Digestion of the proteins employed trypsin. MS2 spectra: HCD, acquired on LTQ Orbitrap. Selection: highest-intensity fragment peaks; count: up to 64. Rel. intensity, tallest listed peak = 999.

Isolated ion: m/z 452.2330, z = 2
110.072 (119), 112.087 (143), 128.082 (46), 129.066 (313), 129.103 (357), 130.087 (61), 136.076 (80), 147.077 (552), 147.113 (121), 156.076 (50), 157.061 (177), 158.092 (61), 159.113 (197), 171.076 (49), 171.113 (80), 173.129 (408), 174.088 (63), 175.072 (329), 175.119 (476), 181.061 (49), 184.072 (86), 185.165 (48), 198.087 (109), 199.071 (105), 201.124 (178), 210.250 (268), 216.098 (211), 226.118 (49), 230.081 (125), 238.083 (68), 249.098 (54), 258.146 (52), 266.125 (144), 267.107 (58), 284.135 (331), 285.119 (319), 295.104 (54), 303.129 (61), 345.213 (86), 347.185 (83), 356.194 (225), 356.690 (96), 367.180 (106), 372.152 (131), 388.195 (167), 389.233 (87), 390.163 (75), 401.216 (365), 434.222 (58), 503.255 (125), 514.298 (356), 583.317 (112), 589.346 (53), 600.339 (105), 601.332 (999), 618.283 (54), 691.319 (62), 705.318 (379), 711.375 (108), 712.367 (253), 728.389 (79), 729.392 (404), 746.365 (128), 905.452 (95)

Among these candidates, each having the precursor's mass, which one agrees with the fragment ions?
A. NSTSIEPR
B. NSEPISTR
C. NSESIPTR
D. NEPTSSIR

A, that is, NSTSIEPR.

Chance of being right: 0.90
Annotation: 601.332 -> y5, 175.119 -> y1, 401.216 -> y3, 514.298 -> y4, 285.119 -> b3-H2O, 112.087 -> R-NH3 immonium, 372.152 -> b4-H2O, 583.317 -> y5-H2O, 184.072 -> b2-H2O, 390.163 -> b4, 174.088 -> a2, 303.129 -> b3, 158.092 -> y1-NH3